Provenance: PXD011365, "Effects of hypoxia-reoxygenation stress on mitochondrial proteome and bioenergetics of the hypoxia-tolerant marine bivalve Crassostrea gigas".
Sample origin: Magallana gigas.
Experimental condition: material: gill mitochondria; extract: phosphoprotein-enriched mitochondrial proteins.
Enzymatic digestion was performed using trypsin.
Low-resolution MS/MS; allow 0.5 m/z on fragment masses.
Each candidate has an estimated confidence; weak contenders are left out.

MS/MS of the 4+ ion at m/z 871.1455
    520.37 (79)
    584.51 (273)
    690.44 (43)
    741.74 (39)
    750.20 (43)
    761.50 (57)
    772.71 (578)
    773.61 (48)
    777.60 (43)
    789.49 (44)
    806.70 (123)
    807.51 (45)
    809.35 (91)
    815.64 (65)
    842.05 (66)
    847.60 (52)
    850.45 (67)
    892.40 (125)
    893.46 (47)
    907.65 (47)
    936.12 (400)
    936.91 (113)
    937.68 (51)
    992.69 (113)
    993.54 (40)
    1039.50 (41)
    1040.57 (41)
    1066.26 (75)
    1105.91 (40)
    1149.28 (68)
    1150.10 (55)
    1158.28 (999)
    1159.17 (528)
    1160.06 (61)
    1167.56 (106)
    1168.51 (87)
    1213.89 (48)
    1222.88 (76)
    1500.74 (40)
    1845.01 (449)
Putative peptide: FRC[Carbamidomethyl]PEAMFQPSFLGMESSGIHETSYNSIMK, highly likely
Mass error: -2.4 ppm; Explained intensity: 64%; Bonds covered: 10 of 29; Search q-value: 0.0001
Identified fragments: 1158.28 -> y21++; 772.71 -> y21+++; 936.12 -> y17++; 584.51 -> b9++; 892.40 -> b7; 806.70 -> b13++; 992.69 -> y18++; 1167.56 -> b9; 809.35 -> y22-H2O+++; 1168.51 -> b9 isotope; 520.37 -> b8++; 1066.26 -> y19++; 842.05 -> y15++; 761.50 -> b6; 907.65 -> y16++; 893.46 -> b7 isotope; 750.20 -> b12++; 777.60 -> y14++; 1039.50 -> b8; 1500.74 -> y27-H2O++